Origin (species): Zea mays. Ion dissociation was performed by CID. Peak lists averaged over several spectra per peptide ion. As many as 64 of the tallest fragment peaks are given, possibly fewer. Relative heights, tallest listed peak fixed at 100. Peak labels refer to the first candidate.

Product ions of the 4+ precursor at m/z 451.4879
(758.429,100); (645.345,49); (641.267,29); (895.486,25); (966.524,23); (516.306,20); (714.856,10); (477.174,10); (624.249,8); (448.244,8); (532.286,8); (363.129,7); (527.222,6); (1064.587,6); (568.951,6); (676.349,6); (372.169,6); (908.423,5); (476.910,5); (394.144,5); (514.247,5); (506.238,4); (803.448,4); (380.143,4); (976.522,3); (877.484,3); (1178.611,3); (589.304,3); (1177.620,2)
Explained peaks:
| m/z | ion |
|---|---|
| 372.169 | int(LEE) |
| 448.244 | y7++ |
| 476.910 | y12+++ |
| 514.247 | b9-H2O++ |
| 516.306 | y4 |
| 527.222 | int(FQHN) |
| 532.286 | y9++ |
| 589.304 | y10++ |
| 645.345 | y5 |
| 714.856 | y12++ |
| 758.429 | y6 |
| 877.484 | y7-H2O |
| 895.486 | y7 |
| 908.423 | b8 |
| 966.524 | y8 |
| 1177.620 | y10 |
ID: VFQHNNPAHLEEVLR (0.99)
Intensity explained: 74%; Residues whose order the peaks leave open: V1-Q3, H4-N5, E12-R15